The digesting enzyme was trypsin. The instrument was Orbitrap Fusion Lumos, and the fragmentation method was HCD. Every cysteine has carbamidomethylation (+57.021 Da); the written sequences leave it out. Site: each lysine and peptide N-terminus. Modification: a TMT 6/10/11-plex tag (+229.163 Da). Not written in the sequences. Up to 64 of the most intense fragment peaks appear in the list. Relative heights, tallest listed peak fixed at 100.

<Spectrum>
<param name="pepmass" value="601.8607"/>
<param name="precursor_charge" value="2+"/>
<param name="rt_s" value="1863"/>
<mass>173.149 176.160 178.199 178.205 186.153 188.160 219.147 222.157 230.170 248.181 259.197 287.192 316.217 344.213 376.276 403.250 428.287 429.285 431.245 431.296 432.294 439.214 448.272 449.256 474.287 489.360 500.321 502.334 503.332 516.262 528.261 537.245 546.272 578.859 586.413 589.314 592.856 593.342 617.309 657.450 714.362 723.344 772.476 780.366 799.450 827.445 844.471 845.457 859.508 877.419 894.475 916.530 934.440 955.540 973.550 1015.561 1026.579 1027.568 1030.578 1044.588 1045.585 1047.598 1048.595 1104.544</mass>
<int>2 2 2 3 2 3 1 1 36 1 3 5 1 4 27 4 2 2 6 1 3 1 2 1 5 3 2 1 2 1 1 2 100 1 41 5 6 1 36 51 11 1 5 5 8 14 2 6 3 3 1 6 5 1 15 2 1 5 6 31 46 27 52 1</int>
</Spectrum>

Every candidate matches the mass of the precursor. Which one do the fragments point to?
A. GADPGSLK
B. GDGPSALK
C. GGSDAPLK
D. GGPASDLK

C. Per candidate, the matched b and y ions number 6 for A, 6 for B, 14 for C and 8 for D.

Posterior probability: 99%
Marked peaks: 546.272 is b4; 657.450 is y4; 586.413 is y3; 230.170 is whole tag; 617.309 is b5; 376.276 is y1; 827.445 is b7; 714.362 is b6; 799.450 is a7; 592.856 is precursor-H2O(2+); 916.530 is y7; 431.245 is b3; 287.192 is b1; 589.314 is a5; 772.476 is y5; 403.250 is a3; 344.213 is b2; 489.360 is y2; 859.508 is y6; 259.197 is a1; 528.261 is b4-H2O; 593.342 is precursor-NH3(2+); 316.217 is a2